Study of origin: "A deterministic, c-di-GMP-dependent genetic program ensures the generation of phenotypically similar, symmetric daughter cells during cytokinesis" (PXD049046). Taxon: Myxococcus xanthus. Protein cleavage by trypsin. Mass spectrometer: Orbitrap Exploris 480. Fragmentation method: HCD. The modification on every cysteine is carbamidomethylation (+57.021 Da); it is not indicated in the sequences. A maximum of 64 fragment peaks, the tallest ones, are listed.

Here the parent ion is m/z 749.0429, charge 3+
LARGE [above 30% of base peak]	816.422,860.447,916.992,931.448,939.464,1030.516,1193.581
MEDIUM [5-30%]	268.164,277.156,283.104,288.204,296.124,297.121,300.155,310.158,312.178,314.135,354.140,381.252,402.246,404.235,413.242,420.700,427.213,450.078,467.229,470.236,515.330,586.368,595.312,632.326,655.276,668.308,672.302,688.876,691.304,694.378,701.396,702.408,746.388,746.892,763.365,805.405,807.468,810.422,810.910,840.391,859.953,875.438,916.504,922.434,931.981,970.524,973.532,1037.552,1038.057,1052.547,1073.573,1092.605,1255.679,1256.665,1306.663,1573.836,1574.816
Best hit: MNPSELPAVLYVDDDALNLR
Confidence: 99%
Modifications: none
Calculated mass: 2244.1096 Da
Intensity explained: 56%
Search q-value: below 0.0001
Measured neutral mass: 2244.107 Da
Annotated peaks:
ion	m/z
PAV internal	268.16
LY internal	277.16
y2	288.20
PSE-H2O internal	296.12
DAL internal	300.16
PSE internal	314.14
LPAV internal	381.25
y3	402.25
y4	515.33
y5	586.37
PSELPA internal	595.31
b6-NH3	655.28
b6	672.30
y6	701.40
y7	816.42
b8	840.39
b9-NH3	922.43
y8	931.45
b9	939.46
y9	1030.52
b10	1052.55
y10	1193.58
y11	1306.66
y14	1573.84